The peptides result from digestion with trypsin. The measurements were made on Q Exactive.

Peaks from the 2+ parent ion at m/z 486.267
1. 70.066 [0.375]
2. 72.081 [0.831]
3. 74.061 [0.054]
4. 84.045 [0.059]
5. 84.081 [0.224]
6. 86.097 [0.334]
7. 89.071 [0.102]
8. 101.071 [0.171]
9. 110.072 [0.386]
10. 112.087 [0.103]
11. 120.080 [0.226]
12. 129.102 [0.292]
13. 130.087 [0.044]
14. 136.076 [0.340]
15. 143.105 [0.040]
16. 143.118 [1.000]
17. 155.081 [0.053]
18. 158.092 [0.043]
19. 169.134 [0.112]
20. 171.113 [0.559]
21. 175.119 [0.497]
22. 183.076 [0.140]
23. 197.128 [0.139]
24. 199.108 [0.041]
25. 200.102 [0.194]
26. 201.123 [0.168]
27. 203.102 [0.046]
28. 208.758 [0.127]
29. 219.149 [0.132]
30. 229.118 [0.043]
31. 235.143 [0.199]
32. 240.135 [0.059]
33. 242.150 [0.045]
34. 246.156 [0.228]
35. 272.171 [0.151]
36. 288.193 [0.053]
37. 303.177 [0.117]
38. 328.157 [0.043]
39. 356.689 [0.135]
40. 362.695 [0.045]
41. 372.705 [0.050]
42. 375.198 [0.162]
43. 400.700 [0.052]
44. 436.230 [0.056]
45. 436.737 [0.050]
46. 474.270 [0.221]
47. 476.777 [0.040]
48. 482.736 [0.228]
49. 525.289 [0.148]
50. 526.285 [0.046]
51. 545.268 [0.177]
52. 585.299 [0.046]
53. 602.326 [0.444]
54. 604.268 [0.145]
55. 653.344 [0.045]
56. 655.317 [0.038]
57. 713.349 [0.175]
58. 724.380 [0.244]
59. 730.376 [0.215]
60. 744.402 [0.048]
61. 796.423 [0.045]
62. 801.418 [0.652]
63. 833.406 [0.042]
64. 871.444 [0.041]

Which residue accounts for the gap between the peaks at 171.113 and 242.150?
A gap of 71.037 fits alanine (A), residue mass 71.037.

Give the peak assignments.
| m/z | ion |
|---|---|
| 175.119 | y1 |
| 246.156 | y2 |
| 375.198 | y3 |
| 474.270 | y4 |
| 602.326 | y5 |
| 801.418 | y7 |
| 171.113 | b2 |
| 242.150 | b3 |
| 158.092 | y1-NH3 |
| 585.299 | y5-NH3 |
| 356.689 | y6-H2O++ |
| 143.118 | a2 |
| 200.102 | internal AQ |
| 201.123 | internal VE-CO |
| 229.118 | internal VE |
| 72.081 | V immonium |
| 84.045 | E-H2O immonium |
| 101.071 | Q immonium |
| 112.087 | R-NH3 immonium |

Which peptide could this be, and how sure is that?
AVAQQVEAR (confident, 99%)

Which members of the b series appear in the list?
b2 and b3.